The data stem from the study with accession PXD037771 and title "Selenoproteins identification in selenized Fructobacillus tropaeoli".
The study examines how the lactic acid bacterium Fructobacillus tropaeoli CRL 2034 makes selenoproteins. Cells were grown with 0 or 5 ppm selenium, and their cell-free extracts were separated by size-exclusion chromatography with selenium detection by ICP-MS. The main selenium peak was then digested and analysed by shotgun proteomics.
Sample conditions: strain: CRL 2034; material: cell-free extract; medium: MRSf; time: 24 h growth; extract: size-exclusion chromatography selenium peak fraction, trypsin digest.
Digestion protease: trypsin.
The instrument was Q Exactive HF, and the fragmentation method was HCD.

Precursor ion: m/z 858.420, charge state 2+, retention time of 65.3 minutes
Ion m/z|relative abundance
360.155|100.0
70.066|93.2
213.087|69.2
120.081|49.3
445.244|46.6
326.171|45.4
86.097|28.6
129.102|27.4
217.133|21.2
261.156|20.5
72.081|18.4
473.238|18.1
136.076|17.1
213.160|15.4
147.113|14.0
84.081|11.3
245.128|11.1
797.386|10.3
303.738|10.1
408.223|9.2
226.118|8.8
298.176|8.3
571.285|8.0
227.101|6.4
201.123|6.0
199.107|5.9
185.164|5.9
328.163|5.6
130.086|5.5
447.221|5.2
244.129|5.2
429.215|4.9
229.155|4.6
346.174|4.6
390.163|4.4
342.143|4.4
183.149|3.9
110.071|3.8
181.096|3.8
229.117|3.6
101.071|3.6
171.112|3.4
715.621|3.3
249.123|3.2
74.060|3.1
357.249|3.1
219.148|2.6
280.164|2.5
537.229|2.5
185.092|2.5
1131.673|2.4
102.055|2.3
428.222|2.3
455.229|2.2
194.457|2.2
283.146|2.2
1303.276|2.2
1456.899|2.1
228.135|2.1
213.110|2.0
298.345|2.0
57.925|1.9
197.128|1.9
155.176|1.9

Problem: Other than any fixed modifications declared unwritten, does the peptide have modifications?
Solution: No.

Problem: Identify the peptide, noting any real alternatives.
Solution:
  FPDLPTFTPEYFNK: 99%

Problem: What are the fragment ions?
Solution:
y1 147.113
y2 261.156
y3 408.223
y4 571.285
y6 797.386
b2 245.128
b3 360.155
b4 473.238
y1-H2O 129.102
y1-NH3 130.086
y2-NH3 244.129
b3-H2O 342.143
b4-H2O 455.229
a2 217.133
a4 445.244
internal PT-CO 171.112
internal PT-H2O 181.096
internal PD-CO 185.092
internal PT 199.107
internal DL-CO 201.123
internal PD 213.087
internal PE 227.101
internal DL 229.117
internal TF 249.123
internal PDL 326.171
internal PTF-H2O 328.163
internal PTF 346.174
internal PEY 390.163
internal PTFT 447.221
P immonium 70.066
T immonium 74.060
K-NH3 immonium 84.081
L/I immonium 86.097
E immonium 102.055
F immonium 120.081
Y immonium 136.076

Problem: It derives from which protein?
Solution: Peptide chain release factor 3 (prfC, A0A3F3HHJ4), residues 366 to 379.

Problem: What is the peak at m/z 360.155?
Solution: The identity of the m/z 360.155 peak is b3: the first 3 residues (FPD), charge 1+.